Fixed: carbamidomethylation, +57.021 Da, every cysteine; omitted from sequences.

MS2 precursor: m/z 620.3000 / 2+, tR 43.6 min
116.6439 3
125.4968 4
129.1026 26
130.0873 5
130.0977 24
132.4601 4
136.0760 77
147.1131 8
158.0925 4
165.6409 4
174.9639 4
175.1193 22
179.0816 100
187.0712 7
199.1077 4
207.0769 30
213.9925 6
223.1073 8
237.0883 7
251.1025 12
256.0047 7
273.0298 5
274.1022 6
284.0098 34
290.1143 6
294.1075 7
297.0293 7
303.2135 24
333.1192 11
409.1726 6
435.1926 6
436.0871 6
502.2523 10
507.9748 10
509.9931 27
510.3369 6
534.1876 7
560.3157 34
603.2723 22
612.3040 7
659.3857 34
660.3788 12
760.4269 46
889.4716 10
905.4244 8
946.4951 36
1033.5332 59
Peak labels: y(1) at 147.11; y(2) at 303.21; y(4) at 560.32; y(5) at 659.39; y(6) at 760.43; y(7) at 889.47; y(8) at 946.50; y(9) at 1033.53; b(1) at 207.08; b(2) at 294.11; y(1)-H2O at 129.10; y(1)-NH3 at 130.09; b(3)-H2O at 333.12; a(1) at 179.08; internal GE at 187.07; internal SGE at 274.10; Imm-Y at 136.08
Shortlist:
- (+43.01)-YSGETVQERK	confident, 99%
Mods: carbamylation on the N-terminus
Chemical formula: C51H82N16O20
Calculated mass: 1238.5891 Da
Intensity explained: 64%
Source protein: Complex I assembly factor TIMMDC1, mitochondrial (TIMMDC1, Q9NPL8)
Protein's organism: Homo sapiens
Precursor neutral mass: 1238.585 Da
Stretches of unproven order: Q7-E8

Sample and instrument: The sample originates from Homo sapiens. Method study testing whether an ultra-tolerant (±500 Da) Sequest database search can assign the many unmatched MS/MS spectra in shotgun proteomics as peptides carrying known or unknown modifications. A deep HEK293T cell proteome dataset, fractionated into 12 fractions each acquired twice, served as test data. Recorded for this sample: strain: HEK293T; material: cells; method: Q Exactive, data-dependent MS/MS. Protease for the digest: trypsin. Fragmentation type: HCD.